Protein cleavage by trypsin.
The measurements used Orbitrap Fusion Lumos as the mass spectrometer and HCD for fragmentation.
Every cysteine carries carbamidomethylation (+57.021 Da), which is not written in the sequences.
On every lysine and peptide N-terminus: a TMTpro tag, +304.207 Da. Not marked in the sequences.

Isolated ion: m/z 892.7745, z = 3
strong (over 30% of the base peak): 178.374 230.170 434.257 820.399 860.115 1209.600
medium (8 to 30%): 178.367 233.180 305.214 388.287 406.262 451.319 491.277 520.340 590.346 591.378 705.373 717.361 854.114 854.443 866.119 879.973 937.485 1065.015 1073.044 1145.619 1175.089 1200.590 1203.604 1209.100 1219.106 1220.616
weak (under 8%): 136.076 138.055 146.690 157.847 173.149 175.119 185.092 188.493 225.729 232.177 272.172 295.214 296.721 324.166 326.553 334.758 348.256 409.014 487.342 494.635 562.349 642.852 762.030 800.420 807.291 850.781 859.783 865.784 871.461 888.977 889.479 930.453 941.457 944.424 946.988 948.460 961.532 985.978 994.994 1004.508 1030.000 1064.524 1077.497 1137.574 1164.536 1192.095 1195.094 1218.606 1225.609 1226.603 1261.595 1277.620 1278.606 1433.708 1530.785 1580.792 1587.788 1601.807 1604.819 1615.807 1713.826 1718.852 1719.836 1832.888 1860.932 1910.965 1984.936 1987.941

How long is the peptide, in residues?
The peptide has 18 residues.

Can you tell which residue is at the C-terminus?
K (lysine).

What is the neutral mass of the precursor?
In daltons, 2675.302, from (m/z − 1.00728) × 3.

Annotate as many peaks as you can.
451.319 (y1 +K) | 800.420 (y11^2) | 434.257 (b1 +E) | 491.277 (b2 +G) | 590.346 (b3 +V) | 705.373 (b4 +D) | 820.399 (b5 +D) | 948.460 (b6 +Q) | 1077.497 (b7 +E) | 1164.536 (b8 +S) | 1277.620 (b9 +L) | 1433.708 (b10 +R) | 717.361 (b10^2) | 1530.785 (b11 +P) | 930.453 (b14^2 +SNQ) | 1987.941 (b15 +Q) | 1030.000 (b16^2 +A) | 520.340 (y2-H3PO4) | 591.378 (y3-H3PO4) | 961.532 (y6-H3PO4) | 1145.619 (y8-H3PO4) | 879.973 (y13-H3PO4^2) | 937.485 (y14-H3PO4^2) | 994.994 (y15-H3PO4^2) | 1073.044 (y17-H3PO4^2) | 1713.826 (b13-H2O) | 985.978 (b15-NH3^2) | 1064.524 (b17-H3PO4^2) | 406.262 (a1) | 562.349 (a3) | 860.115 (precursor-H3PO4^3) | 185.092 (internal PS) | 305.214 (intact tag)

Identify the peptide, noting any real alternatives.
  EGVDDQESLRPSNQQAS(+79.97)K (secure)

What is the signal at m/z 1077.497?
At m/z 1077.497: b7, corresponding to the first 7 residues (EGVDDQE), charge 1+.